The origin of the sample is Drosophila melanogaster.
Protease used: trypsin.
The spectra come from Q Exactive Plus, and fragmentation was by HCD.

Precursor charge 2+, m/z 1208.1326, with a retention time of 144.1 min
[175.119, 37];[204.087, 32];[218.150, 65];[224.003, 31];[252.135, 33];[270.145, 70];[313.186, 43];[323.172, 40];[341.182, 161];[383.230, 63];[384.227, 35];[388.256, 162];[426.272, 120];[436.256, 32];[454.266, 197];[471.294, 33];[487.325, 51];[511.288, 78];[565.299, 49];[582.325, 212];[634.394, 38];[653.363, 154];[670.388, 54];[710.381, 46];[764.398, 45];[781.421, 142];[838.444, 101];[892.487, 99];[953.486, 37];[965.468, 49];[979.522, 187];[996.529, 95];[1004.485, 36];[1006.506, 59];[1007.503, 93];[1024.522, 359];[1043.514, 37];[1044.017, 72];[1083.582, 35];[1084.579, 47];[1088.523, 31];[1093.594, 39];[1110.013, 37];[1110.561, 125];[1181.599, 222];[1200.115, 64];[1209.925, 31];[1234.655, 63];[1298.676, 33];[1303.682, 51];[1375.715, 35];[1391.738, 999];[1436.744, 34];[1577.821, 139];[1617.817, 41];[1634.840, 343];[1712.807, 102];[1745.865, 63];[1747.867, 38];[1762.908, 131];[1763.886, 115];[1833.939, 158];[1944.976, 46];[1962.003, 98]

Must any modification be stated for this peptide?
No.

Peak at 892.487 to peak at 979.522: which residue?
A residue mass of 87.032, that of serine (S), matches the observed gap of 87.035.

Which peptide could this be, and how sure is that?
APTAIQAQGWPIAMSGSNFVGIAK
Confidence in the match: 0.99
Alternative assignments: none

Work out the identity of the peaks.
m/z 218.150: y2
m/z 252.135: b3-H2O
m/z 270.145: b3
m/z 313.186: a4
m/z 323.172: b4-H2O
m/z 341.182: b4
m/z 383.230: PTAI internal
m/z 384.227: AIQA internal
m/z 388.256: y4
m/z 426.272: a5
m/z 436.256: b5-H2O
m/z 454.266: b5
m/z 487.325: y5
m/z 511.288: PTAIQ internal
m/z 565.299: b6-NH3
m/z 582.325: b6
m/z 634.394: y6
m/z 653.363: b7
m/z 764.398: b8-NH3
m/z 781.421: b8
m/z 838.444: b9
m/z 892.487: y9
m/z 979.522: y10
m/z 996.529: a10
m/z 1006.506: b10-H2O
m/z 1007.503: b10-NH3
m/z 1024.522: b10
m/z 1110.561: y11
m/z 1181.599: y12
m/z 1234.655: b12
m/z 1391.738: y14
m/z 1436.744: b14
m/z 1577.821: y15
m/z 1617.817: y16-NH3
m/z 1634.840: y16
m/z 1745.865: y17-NH3
m/z 1762.908: y17
m/z 1833.939: y18
m/z 1944.976: y19-NH3
m/z 1962.003: y19